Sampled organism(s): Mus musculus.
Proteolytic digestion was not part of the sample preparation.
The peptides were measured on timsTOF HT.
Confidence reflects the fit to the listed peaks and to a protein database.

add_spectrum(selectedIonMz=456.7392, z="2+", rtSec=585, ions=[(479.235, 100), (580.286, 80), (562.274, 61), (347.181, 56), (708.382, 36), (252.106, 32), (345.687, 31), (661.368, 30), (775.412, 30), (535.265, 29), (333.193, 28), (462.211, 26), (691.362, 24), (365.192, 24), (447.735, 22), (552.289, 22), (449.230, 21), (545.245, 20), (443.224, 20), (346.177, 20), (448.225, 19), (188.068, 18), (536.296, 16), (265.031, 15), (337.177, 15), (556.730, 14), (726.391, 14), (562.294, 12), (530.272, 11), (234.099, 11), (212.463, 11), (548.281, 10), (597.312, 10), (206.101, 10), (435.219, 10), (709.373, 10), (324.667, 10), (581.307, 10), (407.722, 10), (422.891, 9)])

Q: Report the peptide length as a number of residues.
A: 7 residues in total.

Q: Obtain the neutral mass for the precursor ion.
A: The neutral mass is 911.464 Da, from (m/z − 1.00728) × 2.

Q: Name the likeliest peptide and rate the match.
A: {"HNLNTKW": "90%"}

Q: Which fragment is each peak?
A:
333.193 → y2
548.281 → y4
661.368 → y5
775.412 → y6
252.106 → b2
365.192 → b3
479.235 → b4
580.286 → b5
708.382 → b6
530.272 → y4-H2O
234.099 → b2-H2O
347.181 → b3-H2O
462.211 → b4-NH3
562.274 → b5-H2O
691.362 → b6-NH3
345.687 → b6-H2O++
346.177 → b6-NH3++
552.289 → a5
447.735 → p-H2O++
448.225 → p-NH3++
443.224 → internal NLNT

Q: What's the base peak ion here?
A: m/z 479.235 corresponds to b4, i.e. the first 4 residues (HNLN), charge 1+.

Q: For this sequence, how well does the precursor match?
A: The calculated value is m/z 456.7380, and the resulting error is +2.7 ppm.

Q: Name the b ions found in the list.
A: b2, b3, b4, b5 and b6.

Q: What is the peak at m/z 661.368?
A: The ion at m/z 661.368 is y5, corresponding to the last 5 residues (LNTKW), charge 1+.